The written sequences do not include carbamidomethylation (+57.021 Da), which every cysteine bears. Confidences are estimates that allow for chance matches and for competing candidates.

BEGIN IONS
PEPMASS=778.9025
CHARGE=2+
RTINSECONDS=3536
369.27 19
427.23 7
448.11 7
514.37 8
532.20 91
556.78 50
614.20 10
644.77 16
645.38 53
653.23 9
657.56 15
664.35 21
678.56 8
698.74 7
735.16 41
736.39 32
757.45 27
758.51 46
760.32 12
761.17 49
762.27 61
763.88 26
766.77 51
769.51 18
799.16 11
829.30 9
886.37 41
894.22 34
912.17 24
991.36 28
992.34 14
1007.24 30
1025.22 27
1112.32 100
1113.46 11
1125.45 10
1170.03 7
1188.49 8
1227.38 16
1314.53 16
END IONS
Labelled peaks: 369.27 y(3), 532.20 y(4), 645.38 y(5), 758.51 y(6), 829.30 y(7), 886.37 y(8), 1112.32 y(10), 556.78 y(10)++, 1227.38 y(11), 614.20 y(11)++, 1314.53 y(12), 657.56 y(12)++, 799.16 b(8), 912.17 b(9), 1025.22 b(10), 1188.49 b(11), 427.23 b(4)-H2O, 653.23 b(6)-H2O, 894.22 b(9)-H2O, 1113.46 y(10) iso1
Top candidate: ELSDPEGAIIYTSR[Label:13C(6)], 0.99
Chemical formula: C61[13C]6H107N17O25 | Mass error: +5.1 ppm | Share of listed intensity explained: 56% | Backbone bonds with an ion: 9 of 13 | Protein's organism: Mus musculus | Observed mass: 1555.790 Da | Residues whose order the peaks leave open: E1-L2, P5-E6, T12-R14

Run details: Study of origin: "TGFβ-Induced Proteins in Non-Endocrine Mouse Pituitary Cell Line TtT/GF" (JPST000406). The sample was sourced from Mus musculus. Experimental condition: strain: TtT/GF; material: cultured cells; silac mix: vehicle (light) and SB431542 TGFβ receptor I inhibitor (heavy); fraction: fraction 1. Digestion protease: trypsin. Instrument used: LTQ Orbitrap. Fragment m/z values are accurate only to about 0.5.